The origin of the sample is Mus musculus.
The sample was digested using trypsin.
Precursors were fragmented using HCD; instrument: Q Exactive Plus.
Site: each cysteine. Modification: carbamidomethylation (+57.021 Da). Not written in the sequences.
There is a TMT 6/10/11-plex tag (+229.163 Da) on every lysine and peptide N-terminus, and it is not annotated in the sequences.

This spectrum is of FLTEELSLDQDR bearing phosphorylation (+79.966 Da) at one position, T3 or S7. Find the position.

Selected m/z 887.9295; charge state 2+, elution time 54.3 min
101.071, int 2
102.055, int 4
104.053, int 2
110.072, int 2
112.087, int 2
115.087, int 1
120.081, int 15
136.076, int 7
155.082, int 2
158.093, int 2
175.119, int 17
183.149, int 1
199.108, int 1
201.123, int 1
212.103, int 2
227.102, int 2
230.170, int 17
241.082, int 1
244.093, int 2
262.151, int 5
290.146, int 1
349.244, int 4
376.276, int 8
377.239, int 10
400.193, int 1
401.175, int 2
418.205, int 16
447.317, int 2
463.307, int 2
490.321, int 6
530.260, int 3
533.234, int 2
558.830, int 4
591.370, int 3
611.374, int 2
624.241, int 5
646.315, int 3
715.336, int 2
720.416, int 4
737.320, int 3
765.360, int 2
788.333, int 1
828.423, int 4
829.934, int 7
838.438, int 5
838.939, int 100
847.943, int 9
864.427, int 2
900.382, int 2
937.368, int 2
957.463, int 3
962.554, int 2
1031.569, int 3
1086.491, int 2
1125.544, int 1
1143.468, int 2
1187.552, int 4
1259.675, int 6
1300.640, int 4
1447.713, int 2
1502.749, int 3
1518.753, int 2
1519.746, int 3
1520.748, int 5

The position is S7, as in FLTEELS[Phospho]LDQDR. The evidence from b3 at 591.370 and b4 at 720.416 fits S7 and not T3.

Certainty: confident
Explained peaks: 838.939 -> precursor-H3PO4 2+; 175.119 -> y1; 230.170 -> whole tag; 418.205 -> y3; 120.081 -> imm(F); 377.239 -> b1; 1259.675 -> b9-H3PO4; 490.321 -> b2; 720.416 -> b4; 1187.552 -> y10-H3PO4; 102.055 -> imm(E); 349.244 -> a1; 828.423 -> y7-H3PO4; 1300.640 -> y11-H3PO4; 646.315 -> y5; 591.370 -> b3; 1031.569 -> b7-H3PO4; 957.463 -> y8-H3PO4; 1502.749 -> b11-H3PO4; 101.071 -> imm(Q); 158.093 -> y1-NH3; 533.234 -> y4; 244.093 -> int(DQ); 715.336 -> y6-H3PO4; 112.087 -> imm(R-NH3); 401.175 -> y3-NH3; 400.193 -> y3-H2O; 290.146 -> y2